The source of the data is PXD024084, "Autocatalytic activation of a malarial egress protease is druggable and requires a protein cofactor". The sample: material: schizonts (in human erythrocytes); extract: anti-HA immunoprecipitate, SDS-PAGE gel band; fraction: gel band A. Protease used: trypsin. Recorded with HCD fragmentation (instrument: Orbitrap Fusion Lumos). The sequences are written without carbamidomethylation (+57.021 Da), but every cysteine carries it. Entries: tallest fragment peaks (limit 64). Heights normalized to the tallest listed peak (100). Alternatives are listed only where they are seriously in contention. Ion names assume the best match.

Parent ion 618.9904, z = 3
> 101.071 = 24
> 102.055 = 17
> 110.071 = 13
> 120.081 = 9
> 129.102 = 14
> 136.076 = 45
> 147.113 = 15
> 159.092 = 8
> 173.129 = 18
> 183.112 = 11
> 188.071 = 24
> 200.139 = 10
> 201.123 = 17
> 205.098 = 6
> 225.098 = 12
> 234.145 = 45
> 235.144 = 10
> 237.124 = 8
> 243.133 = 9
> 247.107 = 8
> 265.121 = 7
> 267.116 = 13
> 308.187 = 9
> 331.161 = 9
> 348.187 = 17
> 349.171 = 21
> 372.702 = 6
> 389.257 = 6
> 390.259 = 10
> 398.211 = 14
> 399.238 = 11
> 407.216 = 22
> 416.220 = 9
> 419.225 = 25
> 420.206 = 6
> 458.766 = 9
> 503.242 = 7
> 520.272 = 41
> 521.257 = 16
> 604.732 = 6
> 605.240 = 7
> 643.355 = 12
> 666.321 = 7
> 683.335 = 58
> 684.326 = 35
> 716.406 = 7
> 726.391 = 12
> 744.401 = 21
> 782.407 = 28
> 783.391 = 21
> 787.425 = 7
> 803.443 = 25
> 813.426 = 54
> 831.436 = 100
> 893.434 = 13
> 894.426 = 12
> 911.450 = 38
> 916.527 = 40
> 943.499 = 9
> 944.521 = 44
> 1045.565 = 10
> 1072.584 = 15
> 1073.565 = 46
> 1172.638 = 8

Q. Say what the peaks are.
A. 147.11 is y1 +K, 234.15 is y2 +S, 348.19 is y3 +N, 419.23 is y4 +A, 520.27 is y5 +T, 683.34 is y6 +Y, 782.41 is y7 +V, 911.45 is y8 +Q(+0.98), 243.13 is b2 +LE, 399.24 is b3 +R, 643.36 is b5 +PF, 744.40 is b6 +T, 372.70 is b6^2, 831.44 is b7 +S, 416.22 is b7^2, 944.52 is b8 +I, 1073.57 is b9 +Q(+0.98), 1172.64 is b10 +V, 129.10 is y1-18, 331.16 is y3-17, 503.24 is y5-17, 893.43 is y8-18, 894.43 is y8-17, 726.39 is b6-18, 813.43 is b7-18, 407.22 is b7-18^2, 716.41 is a6, 803.44 is a7, 916.53 is a8, 1045.57 is a9, 173.13 is int. SI-28, 183.11 is int. SI-18, 201.12 is int. SI, 237.12 is int. YT-28, 247.11 is int. YT-18, 265.12 is int. YT, 102.06 is E immonium, 120.08 is F immonium, 136.08 is Y immonium

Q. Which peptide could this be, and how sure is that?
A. LERPFTSIQ(+0.98)VYTANSK
Estimated confidence: highly likely, 95%

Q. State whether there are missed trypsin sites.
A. None present.

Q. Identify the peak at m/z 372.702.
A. m/z 372.702 is labelled b6^2, which refers to the first 6 residues (LERPFT), charge 2+.

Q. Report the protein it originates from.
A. Serine-repeat antigen protein 6 (SERA6, Q9TY96), residues 282 to 297.